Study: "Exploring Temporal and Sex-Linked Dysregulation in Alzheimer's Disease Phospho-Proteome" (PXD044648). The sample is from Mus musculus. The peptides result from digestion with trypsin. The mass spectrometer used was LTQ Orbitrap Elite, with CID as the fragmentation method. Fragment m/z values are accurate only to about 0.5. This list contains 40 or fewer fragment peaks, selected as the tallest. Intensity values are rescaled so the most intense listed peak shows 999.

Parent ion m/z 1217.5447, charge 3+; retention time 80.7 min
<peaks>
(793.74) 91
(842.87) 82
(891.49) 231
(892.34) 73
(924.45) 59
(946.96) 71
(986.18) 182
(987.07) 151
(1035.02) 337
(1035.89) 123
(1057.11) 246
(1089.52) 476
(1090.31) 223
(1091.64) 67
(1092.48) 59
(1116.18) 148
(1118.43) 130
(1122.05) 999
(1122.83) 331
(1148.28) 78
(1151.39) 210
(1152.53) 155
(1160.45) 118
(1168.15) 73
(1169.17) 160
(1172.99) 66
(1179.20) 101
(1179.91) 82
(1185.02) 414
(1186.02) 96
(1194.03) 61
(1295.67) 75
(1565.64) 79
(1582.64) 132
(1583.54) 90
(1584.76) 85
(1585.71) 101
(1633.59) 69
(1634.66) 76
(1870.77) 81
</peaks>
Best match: EASPPGGSSEESQLLISAEPIVVS(ph)S(ph)DEEGPVEHK, 55%
Fragment annotation: 842.87: y14(2+) or y15-98(2+) | 891.49: y15(2+) | 924.45: y8 | 986.18: y18-98(2+) | 1035.02: y18(2+) | 1057.11: y30-98(3+) or y29(3+) | 1089.52: y30(3+) or y31-98(3+) | 1091.64: y19(2+) | 1118.43: y32-98(3+) | 1122.05: y31(3+) | 1148.28: y20(2+) | 1185.02: precursor-98(3+) | 1565.64: b16-17 | 1582.64: b16 | 1583.54: b16 isotope